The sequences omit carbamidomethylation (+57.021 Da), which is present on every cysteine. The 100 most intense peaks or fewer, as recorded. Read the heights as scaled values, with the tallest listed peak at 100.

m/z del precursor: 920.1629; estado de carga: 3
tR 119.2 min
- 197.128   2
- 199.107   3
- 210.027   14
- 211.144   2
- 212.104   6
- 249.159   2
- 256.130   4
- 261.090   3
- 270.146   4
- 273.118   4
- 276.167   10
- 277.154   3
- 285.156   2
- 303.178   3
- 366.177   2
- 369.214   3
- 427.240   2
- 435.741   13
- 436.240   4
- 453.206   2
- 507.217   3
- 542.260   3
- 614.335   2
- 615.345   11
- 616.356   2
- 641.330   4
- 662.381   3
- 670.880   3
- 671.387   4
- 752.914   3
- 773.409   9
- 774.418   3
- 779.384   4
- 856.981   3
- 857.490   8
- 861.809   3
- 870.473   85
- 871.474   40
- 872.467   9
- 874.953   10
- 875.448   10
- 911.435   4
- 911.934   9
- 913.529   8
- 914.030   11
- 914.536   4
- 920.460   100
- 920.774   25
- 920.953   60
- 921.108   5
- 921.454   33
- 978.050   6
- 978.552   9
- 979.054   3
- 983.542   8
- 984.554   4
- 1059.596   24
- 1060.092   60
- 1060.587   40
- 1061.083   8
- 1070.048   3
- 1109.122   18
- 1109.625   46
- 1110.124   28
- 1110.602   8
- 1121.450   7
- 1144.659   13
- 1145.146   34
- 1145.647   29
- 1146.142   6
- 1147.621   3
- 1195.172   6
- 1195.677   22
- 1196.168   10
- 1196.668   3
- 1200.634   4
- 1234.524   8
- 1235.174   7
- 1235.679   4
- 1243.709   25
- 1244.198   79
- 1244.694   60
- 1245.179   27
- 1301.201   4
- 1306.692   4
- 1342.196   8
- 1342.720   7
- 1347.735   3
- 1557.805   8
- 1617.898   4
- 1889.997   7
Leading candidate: SANPTAVYEIRPISLYIPGTPIETR 0.99
PTMs: none; Elemental formula: C125H200N32O38; Monoisotopic mass: 2757.4701 Da; Share of listed intensity explained: 34%; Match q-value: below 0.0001; Observed mass: 2757.467 Da; Stretches of unproven order: S1-N3, R11-Y16, G19-T20, P21-E23, T24-R25
Interpreted peaks:
ion	m/z
y2	276.167
y5	615.345
y7	773.409
y8	870.473
y8^2+	435.741
y9	983.542
y15^2+	856.981
y16^2+	913.529
y17^2+	978.050
y18^2+	1059.596
y19^2+	1109.122
y20^2+	1144.659
y21^2+	1195.172
y22^2+	1243.709
b3	273.118
b6	542.260
b7	641.330
y22-NH3^2+	1235.174
b5-H2O	453.206
internal-PGT	256.130
internal-PTA	270.146
internal-PTAV	369.214
y8^2+ iso1	436.240
y7 iso1	774.418
y8 iso1	871.474
y16^2+ iso1	914.030
y16^2+ iso2	914.536
y17^2+ iso1	978.552
y17^2+ iso2	979.054
y19^2+ iso1	1109.625
y19^2+ iso2	1110.124
y22-NH3^2+ iso1	1235.679

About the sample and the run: The proteins were cleaved with trypsin. The instrument in this experiment was Q Exactive.